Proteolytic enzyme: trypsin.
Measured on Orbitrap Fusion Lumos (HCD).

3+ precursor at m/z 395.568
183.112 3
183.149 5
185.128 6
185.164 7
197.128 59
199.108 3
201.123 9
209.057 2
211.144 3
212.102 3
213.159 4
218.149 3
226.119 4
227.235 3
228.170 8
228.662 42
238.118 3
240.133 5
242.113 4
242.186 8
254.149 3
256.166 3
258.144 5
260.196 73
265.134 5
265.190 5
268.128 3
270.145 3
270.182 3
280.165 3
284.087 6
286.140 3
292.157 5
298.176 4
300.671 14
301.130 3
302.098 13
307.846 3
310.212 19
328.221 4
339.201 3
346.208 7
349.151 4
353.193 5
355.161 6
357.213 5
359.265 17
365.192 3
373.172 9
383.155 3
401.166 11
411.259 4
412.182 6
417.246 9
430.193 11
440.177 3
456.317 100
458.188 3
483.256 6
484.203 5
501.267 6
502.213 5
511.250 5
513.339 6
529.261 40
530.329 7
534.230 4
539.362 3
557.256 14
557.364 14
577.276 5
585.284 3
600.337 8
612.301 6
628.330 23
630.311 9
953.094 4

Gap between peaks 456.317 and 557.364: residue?
They sit 101.047 apart, and that matches threonine (T) (residue mass 101.048).

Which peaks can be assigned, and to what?
260.196 y2
359.265 y3
456.317 y4
228.662 y4(2+)
557.364 y5
228.170 b2
357.213 b3
529.261 b5
265.134 b5(2+)
628.330 b6
365.192 b7(2+)
242.186 y2-H2O
270.182 y5-H2O(2+)
211.144 b2-NH3
339.201 b3-H2O
199.108 b4-NH3(2+)
511.250 b5-H2O
501.267 a5
600.337 a6
183.112 int(VT-H2O)
185.164 int(VL-CO)
197.128 int(PV)
201.123 int(VT)
213.159 int(VL)
240.133 int(KE-H2O)
258.144 int(KE)
280.165 int(VTP-H2O)
284.087 int(EGD-H2O)
298.176 int(VTP)
302.098 int(EGD)
310.212 int(PVL)
373.172 int(GDVT)
401.166 int(EGDV)
411.259 int(TPVL)
430.193 int(KEGD)

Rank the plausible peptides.
VKEGDVTPVLK [0.99]

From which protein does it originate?
Nuclear control of ATPase protein (CTHT_0032620, G0S585, Chaetomium thermophilum), residues 524 to 534.

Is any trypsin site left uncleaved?
1 skipped, after K2.

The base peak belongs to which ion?
What appears at m/z 456.317 is y4, namely the last 4 residues (PVLK), charge 1+.